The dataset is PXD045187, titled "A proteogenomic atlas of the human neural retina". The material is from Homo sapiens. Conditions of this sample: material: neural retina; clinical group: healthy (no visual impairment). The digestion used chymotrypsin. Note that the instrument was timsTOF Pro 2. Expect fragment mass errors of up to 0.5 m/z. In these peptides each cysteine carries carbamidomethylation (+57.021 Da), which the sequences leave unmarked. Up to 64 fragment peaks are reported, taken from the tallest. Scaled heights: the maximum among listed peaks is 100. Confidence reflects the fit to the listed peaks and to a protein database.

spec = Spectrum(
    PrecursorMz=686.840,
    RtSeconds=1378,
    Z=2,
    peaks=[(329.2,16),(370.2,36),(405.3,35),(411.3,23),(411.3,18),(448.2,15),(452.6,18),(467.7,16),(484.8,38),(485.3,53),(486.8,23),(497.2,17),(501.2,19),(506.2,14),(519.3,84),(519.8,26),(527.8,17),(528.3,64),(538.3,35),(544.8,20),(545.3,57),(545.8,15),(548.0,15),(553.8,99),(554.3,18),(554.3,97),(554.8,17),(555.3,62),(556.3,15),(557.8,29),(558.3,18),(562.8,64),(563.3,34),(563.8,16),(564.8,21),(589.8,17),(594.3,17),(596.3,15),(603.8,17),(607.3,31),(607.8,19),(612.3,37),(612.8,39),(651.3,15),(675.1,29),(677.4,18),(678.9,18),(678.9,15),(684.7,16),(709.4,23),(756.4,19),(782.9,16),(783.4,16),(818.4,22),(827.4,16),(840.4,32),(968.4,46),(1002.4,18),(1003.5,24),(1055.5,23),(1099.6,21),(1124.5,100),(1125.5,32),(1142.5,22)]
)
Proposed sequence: AAGGLGQGGGGGQSSVL
Probability correct: 0.99
Also possible: none close
Mods: none
Elemental formula: C55H93N19O22
Calculated monoisotopic mass: 1371.6743 Da
Annotation: 1124.5 b15-H2O, 968.4 b13, 612.3 b8, 370.2 b5, 405.3 y4, 538.3 b7-NH3, 1125.5 b15-H2O M+1, 840.4 b12, 1003.5 y12, 709.4 b10-NH3, 1055.5 b14, 818.4 y10, 1142.5 b15, 1099.6 y13-NH3, 594.3 b8-H2O, 783.4 b11, 651.3 b9-H2O